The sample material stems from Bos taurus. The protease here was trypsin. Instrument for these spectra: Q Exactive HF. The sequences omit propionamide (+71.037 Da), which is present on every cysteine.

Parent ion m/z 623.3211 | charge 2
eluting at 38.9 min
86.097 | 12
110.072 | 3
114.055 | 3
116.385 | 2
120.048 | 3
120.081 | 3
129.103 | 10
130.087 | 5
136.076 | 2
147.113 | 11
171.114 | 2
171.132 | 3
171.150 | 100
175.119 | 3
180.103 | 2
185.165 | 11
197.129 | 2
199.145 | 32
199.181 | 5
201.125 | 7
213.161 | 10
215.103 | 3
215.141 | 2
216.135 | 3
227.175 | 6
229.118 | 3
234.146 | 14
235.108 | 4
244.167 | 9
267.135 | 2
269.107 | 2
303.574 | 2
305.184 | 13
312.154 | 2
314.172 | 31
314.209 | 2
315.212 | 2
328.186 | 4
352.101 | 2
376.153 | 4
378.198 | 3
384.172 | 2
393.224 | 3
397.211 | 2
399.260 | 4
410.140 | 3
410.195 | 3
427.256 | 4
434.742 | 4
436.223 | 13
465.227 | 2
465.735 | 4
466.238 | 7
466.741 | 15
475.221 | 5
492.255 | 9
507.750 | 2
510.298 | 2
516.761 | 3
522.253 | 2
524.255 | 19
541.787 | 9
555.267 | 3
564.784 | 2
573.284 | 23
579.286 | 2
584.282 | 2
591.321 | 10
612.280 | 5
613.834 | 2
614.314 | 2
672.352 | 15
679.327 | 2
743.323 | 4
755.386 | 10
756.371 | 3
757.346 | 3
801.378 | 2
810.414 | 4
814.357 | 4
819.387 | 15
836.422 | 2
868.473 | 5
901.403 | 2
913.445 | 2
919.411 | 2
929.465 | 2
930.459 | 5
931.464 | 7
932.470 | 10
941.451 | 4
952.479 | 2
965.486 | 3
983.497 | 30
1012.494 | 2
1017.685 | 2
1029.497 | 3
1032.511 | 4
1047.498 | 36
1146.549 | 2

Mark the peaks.
147.113 y(1)
234.146 y(2)
305.184 y(3)
436.223 y(4)
573.284 y(5)
672.352 y(6)
819.387 y(7)
410.195 y(7)^2+
932.470 y(8)
466.741 y(8)^2+
1047.498 y(9)
524.255 y(9)^2+
199.145 b(2)
314.172 b(3)
427.256 b(4)
810.414 b(7)
941.451 b(8)
1012.494 b(9)
129.103 y(1)-H2O
130.087 y(1)-NH3
216.135 y(2)-H2O
555.267 y(5)-H2O
755.386 y(7)-CH4SO
801.378 y(7)-H2O
378.198 y(7)-CH4SO^2+
868.473 y(8)-CH4SO
434.742 y(8)-CH4SO^2+
983.497 y(9)-CH4SO
1029.497 y(9)-H2O
492.255 y(9)-CH4SO^2+
564.784 y(10)-H2O^2+
171.150 a(2)
399.260 a(4)
591.321 precursor-CH4SO^2+
614.314 precursor-H2O^2+
201.125 internal DL-CO
215.103 internal VD
229.118 internal DL
269.107 internal HM
328.186 internal VDL
376.153 internal DLM(ox)
384.172 internal M(ox)VH
475.221 internal VDLM(ox)
86.097 L/I immonium
110.072 H immonium

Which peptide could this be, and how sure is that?
VVDLM(ox)VHMASK
Confidence: firm, 99%
Other contenders: none close

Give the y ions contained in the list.
y1, y2, y3, y4, y5, y6, y7, y8 and y9.